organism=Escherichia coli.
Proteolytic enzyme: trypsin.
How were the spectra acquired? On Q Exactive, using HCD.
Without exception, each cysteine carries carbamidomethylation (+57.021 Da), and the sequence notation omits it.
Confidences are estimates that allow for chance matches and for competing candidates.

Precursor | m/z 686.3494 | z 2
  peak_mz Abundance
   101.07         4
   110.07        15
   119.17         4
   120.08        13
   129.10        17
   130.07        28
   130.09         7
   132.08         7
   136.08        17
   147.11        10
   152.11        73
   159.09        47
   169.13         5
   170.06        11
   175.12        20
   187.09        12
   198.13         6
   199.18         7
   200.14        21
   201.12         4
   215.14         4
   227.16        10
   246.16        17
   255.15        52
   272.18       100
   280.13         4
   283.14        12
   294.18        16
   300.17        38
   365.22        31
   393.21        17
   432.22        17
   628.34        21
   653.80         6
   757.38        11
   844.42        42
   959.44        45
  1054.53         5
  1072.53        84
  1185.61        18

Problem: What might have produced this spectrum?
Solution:
1. WLLDSEK[Crotonyl]GEAR [0.90]

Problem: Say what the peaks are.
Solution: W immonium = 159.09, y1 = 175.12, y2 = 246.16, a2 = 272.18, b2 = 300.17, y4 = 432.22, y5 = 628.34, y6 = 757.38, y7 = 844.42, y8 = 959.44, y9-18 = 1054.53, y9 = 1072.53, y10 = 1185.61

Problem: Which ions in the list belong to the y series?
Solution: y1, y2, y4, y5, y6, y7, y8, y9 and y10.

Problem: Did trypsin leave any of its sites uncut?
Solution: No missed sites.

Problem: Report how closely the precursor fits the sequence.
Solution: Calculated m/z 686.3488 implies an error of +0.9 ppm.

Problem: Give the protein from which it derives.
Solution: Autonomous glycyl radical cofactor (grcA, P68067), residues 20 to 30.